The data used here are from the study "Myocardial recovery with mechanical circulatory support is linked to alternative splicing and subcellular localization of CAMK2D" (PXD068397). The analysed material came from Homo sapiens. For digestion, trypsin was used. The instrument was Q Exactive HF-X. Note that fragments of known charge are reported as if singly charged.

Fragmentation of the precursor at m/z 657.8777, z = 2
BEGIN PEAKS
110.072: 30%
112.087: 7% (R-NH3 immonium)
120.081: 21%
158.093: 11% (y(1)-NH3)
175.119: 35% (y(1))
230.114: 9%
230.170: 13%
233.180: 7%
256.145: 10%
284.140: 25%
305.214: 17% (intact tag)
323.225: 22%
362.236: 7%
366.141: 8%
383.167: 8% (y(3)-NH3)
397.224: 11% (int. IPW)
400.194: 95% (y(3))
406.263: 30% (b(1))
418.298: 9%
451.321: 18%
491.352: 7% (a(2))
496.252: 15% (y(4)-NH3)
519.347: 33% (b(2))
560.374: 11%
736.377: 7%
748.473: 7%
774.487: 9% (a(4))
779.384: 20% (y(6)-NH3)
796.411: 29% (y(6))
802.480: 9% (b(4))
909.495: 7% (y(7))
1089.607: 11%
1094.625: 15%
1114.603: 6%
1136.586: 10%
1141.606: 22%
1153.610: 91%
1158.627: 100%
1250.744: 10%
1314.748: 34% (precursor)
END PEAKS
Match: [TMTpro]-TIPWLE[Dehydrated]NR
Estimated confidence: fairly high
Alternative assignments: none close
Modified residues: a TMTpro tag on the N-terminus and dehydration on E6